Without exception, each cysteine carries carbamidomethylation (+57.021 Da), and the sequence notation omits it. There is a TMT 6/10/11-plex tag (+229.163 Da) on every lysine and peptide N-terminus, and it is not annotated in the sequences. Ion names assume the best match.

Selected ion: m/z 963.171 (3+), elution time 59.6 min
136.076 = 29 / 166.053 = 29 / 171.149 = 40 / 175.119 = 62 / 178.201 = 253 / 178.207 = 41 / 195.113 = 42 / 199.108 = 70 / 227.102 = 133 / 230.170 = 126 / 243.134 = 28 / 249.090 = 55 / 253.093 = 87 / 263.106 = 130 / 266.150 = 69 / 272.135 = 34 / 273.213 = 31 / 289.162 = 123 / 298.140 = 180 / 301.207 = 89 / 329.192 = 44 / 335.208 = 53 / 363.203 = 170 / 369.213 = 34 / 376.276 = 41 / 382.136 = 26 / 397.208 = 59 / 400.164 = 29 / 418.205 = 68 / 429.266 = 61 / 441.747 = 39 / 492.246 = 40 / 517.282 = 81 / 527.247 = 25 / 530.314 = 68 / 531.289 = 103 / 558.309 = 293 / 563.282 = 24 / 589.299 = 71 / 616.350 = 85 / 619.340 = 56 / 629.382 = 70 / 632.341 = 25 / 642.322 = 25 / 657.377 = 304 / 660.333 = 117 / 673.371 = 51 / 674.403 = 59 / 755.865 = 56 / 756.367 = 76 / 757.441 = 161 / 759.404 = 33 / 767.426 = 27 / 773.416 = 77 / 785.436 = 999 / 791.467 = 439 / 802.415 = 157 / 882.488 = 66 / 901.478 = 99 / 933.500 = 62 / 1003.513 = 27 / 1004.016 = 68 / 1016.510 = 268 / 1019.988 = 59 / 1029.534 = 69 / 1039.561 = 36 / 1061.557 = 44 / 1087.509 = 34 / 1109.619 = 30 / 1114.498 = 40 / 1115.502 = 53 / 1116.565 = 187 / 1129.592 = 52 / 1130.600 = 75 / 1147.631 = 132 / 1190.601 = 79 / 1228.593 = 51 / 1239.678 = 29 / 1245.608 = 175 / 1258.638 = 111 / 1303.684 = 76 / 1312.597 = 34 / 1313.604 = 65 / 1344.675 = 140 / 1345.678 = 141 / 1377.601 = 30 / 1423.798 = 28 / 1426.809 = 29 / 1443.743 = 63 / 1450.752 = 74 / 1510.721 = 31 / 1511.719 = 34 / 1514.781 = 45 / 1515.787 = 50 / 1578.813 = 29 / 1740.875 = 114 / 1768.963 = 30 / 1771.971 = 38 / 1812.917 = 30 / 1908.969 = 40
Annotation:
785.436 → b5
657.377 → b4
558.309 → b3
1116.565 → y9
298.140 → int APE
1245.608 → y10
363.203 → int PPPA
757.441 → a5
1345.678 → y11 iso1
1344.675 → y11
227.102 → int PE
1147.631 → b9
230.170 → cleaved tag
289.162 → y2
660.333 → y5
1740.875 → y15
531.289 → y4
901.478 → y7
301.207 → b1
773.416 → y6
1130.600 → b9-NH3
589.299 → int PPPAPE
199.108 → int PE-CO
629.382 → a4
266.150 → y4 2+
1029.534 → y8
418.205 → y3
530.314 → a3
882.488 → b6
1443.743 → y12
175.119 → y1
429.266 → b2
397.208 → int PEAV
1515.787 → y13 iso1
1514.781 → y13
195.113 → int PP
492.246 → int PPAPE
1908.969 → y17
272.135 → y2-NH3
273.213 → a1
243.134 → int LE
1003.513 → y18 2+
767.426 → b5-H2O
642.322 → y5-H2O
563.282 → int PPAPEA
What it could be: {"AQEVQPPPAPEAVVESQQLEIENR": "99%"}
Theoretical neutral mass: 2886.4926 Da | Intensity explained: 59% | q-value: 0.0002 | Precursor neutral mass: 2886.491 Da

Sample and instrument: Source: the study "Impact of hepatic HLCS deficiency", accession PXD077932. The sample material stems from Mus musculus. Sample conditions: run type: fraction series; material: liver; genotype: Hlcs floxed; time: 24 h fasted; tmt mix: eGFP-injected control and iCre-injected Hlcs liver knockout; fraction: 10. Digestion protease: trypsin. The fragmentation method was HCD, and the measurements were made on Orbitrap Fusion Lumos.